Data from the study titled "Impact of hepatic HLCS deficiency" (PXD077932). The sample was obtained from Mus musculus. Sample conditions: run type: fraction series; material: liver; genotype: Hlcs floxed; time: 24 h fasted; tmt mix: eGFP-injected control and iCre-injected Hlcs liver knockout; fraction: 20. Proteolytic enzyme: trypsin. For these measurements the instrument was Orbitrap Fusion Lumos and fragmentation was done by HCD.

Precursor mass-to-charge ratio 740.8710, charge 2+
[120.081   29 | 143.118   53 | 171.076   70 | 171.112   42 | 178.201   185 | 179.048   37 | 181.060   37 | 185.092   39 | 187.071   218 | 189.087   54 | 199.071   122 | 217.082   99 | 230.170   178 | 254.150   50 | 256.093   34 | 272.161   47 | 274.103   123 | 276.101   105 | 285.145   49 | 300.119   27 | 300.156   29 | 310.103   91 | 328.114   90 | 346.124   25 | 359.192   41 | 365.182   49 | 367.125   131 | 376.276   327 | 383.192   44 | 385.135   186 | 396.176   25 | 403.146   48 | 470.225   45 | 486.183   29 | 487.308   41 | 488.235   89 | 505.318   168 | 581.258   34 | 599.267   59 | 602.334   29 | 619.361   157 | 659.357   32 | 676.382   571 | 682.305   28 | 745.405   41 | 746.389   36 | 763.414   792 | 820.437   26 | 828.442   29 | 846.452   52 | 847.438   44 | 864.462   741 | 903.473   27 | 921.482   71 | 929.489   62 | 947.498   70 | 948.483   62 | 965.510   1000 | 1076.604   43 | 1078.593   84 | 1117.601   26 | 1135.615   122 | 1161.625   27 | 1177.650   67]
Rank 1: ESEGLTTSGNEK[TMT6plex] - 99%
Modified residues: a TMT 6/10/11-plex tag on K12 | Mass error: +1.3 ppm | Matched intensity: 79% | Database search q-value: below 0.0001 | Species: Mus musculus | Order not fixed by the main ion series: E1-S2
Explained peaks:
143.12: int(GL-28)
171.11: int(GL)
187.07: int(EG)
189.09: a2
199.07: b2-18
217.08: b2
230.17: intact tag
254.15: int(GLT-18)
256.09: int(SEG-18)
272.16: int(GLT)
274.10: int(SEG)
300.16: int(EGL)
328.11: b3-18
346.12: b3
376.28: y1
385.14: b4-18
403.15: b4
487.31: y2-18
505.32: y2
599.27: b6-18
602.33: y3-17
619.36: y3
659.36: y4-17
676.38: y4
745.41: y5-18
746.39: y5-17
763.41: y5
846.45: y6-18
847.44: y6-17
864.46: y6
947.50: y7-18
948.48: y7-17
965.51: y7
1078.59: y8
1117.60: y9-18
1135.62: y9